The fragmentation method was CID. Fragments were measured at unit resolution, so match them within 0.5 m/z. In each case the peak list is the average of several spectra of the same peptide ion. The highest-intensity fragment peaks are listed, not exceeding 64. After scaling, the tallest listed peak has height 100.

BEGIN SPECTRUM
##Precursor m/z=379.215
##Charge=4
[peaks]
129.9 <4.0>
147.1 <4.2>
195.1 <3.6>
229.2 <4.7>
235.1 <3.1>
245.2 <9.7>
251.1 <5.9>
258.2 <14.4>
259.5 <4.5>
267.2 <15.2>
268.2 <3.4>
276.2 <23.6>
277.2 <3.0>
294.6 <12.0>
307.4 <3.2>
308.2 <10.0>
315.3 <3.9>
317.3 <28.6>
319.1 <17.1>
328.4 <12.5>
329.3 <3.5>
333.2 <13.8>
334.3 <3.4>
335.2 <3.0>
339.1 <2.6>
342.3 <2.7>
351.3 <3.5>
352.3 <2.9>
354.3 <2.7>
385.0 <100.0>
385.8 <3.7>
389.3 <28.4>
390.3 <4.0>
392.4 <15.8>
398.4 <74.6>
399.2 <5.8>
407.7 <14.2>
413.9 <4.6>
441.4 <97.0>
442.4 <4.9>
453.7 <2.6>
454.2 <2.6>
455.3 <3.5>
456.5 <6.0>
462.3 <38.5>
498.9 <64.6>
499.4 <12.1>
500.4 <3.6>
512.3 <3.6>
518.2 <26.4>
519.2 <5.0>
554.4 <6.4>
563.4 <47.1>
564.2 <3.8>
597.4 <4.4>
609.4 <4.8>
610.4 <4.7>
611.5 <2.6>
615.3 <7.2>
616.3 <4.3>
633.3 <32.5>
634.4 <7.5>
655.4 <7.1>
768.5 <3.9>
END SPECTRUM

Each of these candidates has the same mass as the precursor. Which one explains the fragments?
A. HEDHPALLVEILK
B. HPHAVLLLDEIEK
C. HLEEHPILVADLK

B, peptide HPHAVLLLDEIEK.

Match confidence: high, 99%
Annotation: y1 147.1, y2 276.2, y3 389.3, y4 518.2, y5 633.3, y5 2+ 317.3, b2 235.1, b6 655.4, b6 2+ 328.4, b7 768.5, b7 2+ 385.0, b8 2+ 441.4, b8 3+ 294.6, b9 2+ 498.9, b9 3+ 333.2, b10 2+ 563.4, y2-H2O 258.2, y5-H2O 615.3, y3 isotope 390.3, y4 isotope 519.2, y5 isotope 634.4